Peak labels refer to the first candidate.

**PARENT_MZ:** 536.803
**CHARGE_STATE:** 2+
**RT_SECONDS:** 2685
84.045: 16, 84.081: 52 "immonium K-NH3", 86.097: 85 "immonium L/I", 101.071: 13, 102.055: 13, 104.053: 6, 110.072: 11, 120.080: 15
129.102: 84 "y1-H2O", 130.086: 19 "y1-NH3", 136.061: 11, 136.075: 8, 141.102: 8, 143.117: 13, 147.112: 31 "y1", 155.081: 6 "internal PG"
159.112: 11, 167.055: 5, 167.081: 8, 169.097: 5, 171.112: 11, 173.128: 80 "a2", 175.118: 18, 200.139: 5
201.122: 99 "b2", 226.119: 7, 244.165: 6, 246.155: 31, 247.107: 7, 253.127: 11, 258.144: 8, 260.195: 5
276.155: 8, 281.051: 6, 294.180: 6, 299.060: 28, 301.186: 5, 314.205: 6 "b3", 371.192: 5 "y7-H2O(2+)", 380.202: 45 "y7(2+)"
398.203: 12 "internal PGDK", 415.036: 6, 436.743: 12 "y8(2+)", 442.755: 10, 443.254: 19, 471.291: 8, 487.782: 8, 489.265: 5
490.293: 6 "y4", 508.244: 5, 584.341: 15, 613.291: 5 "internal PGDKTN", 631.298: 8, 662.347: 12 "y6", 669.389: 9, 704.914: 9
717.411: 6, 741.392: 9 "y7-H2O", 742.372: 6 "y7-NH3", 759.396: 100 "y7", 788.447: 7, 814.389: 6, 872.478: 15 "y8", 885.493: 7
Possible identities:
- SILPGDKTNK	99%
Mods: none
Chemical formula: C46H81N13O16
Bonds covered: 5 of 9
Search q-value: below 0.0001
Species: Macaca mulatta
Order not shown by the fragments: S1-I2, G5-D6, K7-N9

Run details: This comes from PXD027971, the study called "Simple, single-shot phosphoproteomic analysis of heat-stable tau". The study's record names Macaca mulatta and Rattus norvegicus. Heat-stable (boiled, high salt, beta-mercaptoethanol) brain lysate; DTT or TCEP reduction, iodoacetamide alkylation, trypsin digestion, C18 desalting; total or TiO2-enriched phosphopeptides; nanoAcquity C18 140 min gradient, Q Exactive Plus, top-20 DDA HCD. Conditions of this sample: material: dorsolateral prefrontal cortex; time: 25.3 years of age; age group: aged; extract: heat-stable fraction, total lysate (unenriched). Proteins were subjected to digestion with trypsin.